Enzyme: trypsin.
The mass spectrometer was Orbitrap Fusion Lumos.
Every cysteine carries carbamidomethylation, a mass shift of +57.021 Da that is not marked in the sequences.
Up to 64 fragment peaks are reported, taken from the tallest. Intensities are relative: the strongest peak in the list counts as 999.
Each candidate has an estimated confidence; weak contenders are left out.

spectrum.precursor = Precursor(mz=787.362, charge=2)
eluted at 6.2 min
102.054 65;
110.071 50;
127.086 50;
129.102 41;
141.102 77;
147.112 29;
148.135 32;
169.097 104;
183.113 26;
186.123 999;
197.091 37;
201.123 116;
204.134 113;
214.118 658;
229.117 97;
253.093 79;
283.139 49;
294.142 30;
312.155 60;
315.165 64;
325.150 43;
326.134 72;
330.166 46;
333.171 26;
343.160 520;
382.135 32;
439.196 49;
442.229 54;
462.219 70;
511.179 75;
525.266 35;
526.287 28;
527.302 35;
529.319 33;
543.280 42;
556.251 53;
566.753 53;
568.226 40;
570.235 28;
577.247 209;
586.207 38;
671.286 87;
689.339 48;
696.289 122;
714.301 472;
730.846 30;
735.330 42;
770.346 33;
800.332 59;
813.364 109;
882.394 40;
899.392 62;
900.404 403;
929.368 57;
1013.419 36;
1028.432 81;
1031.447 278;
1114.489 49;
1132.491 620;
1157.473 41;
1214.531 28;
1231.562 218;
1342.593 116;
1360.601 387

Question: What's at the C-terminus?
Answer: Lysine (K).

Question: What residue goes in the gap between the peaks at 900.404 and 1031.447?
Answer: The match is methionine (M): gap 131.043, residue mass 131.040.

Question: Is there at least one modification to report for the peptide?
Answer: No, none.

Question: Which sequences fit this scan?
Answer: NVEVTMSVHDEEGK (99%)

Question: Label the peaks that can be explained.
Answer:
186.12 a2
214.12 b2
1132.49 y10
343.16 b3
714.30 y6
900.40 y8
1360.60 y12
1031.45 y9
1231.56 y11
577.25 y5
696.29 y6-H2O
1342.59 y12-H2O
201.12 int VT
204.13 y2
813.36 y7
229.12 int VE
253.09 int HD
511.18 int HDEE
326.13 b3-NH3
462.22 y4
102.05 imm. E
315.17 a3
312.16 int EVT-H2O
442.23 b4
566.75 y10++
110.07 imm. H
1114.49 y10-H2O
330.17 int EVT
325.15 b3-H2O
543.28 b5
129.10 y1-H2O
882.39 y8-H2O
197.09 b2-NH3
525.27 b5-H2O
382.14 int HDE
147.11 y1
1214.53 y11-NH3
183.11 int VT-H2O

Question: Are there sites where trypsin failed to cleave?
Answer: There are none.

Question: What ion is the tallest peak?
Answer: The ion observed at m/z 186.123 is a2. It represents the first 2 residues (NV), charge 1+, minus CO.